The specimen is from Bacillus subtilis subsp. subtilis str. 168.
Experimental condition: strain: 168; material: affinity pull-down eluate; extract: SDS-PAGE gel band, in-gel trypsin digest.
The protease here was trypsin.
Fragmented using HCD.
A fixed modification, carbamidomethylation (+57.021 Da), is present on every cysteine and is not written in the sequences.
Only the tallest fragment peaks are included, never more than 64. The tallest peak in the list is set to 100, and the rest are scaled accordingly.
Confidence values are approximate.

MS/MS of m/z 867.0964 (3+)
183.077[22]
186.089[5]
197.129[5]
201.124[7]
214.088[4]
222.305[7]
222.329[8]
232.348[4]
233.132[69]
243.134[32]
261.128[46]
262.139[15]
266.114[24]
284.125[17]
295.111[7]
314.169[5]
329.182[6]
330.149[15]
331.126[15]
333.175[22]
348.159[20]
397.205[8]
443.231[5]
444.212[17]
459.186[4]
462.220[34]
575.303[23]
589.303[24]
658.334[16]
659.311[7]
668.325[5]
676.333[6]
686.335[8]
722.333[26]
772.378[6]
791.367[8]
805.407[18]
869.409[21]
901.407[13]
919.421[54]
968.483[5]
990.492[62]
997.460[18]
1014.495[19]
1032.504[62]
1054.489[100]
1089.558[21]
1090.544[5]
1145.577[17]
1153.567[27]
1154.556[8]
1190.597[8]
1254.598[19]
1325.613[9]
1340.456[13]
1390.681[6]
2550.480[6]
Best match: M(+15.99)ISLQSDQLLEATVGQFM(+15.99)IEADK - 0.99
Molecular formula: C111H183N27O40S2; Precursor error: +4.5 ppm; Share of listed intensity explained: 84%; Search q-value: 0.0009; Protein: Cyclic di-AMP receptor B (darB, O31698); Residues: 1-23; Observed mass: 2598.267 Da; Order taken from the database: M1-I2, L4-Q5, E11-A12, D22-K23
Fragment annotation: y2 at 262.139; y3 at 333.175; y4 at 462.220; y5 at 575.303; y6 at 722.333; y7 at 869.409; y8 at 997.460; y9 at 1054.489; y10 at 1153.567; y11 at 1254.598; b2 at 261.128; b3 at 348.159; b5 at 589.303; b6 at 676.333; b7 at 791.367; b8 at 919.421; b9 at 1032.504; b10 at 1145.577; y4-H2O at 444.212; y7-CH4SO at 805.407; y9-CH4SO at 990.492; y10-CH4SO at 1089.558; y11-CH4SO at 1190.597; y13-CH4SO at 1390.681; b2-CH4SO at 197.129; b3-H2O at 330.149; b4-H2O at 443.231; b6-NH3 at 659.311; b8-H2O at 901.407; b9-H2O at 1014.495; a2 at 233.132; int GQ at 186.089; int IS at 201.124; int LE at 243.134; int FM(+15.99) at 295.111; int LEA at 314.169; int SLQ at 329.182; int QSD at 331.126; int QSDQ at 459.186